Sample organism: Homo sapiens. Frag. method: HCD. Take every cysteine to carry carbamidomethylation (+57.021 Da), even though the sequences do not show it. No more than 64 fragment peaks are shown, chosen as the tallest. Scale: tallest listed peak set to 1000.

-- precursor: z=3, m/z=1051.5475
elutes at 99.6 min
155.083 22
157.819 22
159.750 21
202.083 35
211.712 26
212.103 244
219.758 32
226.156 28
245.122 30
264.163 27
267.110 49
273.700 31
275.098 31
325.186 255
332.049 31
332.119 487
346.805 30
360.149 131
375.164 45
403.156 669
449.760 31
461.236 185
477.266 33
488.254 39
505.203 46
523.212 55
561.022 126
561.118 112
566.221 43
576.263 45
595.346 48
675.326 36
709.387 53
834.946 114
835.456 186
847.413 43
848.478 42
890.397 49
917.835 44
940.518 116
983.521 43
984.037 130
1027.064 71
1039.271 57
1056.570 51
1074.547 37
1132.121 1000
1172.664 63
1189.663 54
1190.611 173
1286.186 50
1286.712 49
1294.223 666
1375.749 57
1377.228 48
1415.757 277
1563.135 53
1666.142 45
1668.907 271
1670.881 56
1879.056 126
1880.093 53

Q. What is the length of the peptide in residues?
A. The peptide has 31 residues.

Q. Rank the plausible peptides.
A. [Carbamyl]-SSGGAYPNIPLSSPLPGVPKPVFATVDGQEK
How sure: 0.99

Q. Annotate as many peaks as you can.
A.
- 1132.121: y22(2+)
- 403.156: b5
- 1294.223: y25(2+)
- 332.119: b4
- 1415.757: y13
- 1668.907: y16
- 325.186: internal-PNI
- 212.103: internal-PN
- 461.236: y4
- 1190.611: y11
- 1879.056: y18
- 834.946: y16(2+)
- 1027.064: y20(2+)
- 1375.749: y26(2+)
- 890.397: b9
- 595.346: internal-PLSSPL
- 375.164: a5
- 576.263: y5
- 983.521: y19(2+)
- 847.413: y8
- 566.221: b6
- 488.254: internal-YPNI
- 675.326: y6
- 202.083: internal-SGG
- 275.098: b3
- 226.156: internal-PK
- 155.083: internal-PG

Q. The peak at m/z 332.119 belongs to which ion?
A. The ion b4 accounts for m/z 332.119: the first 4 residues (SSGG), charge 1+.

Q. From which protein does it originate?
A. Mitochondrial-processing peptidase subunit alpha (PMPCA, Q10713), residues 34 to 64.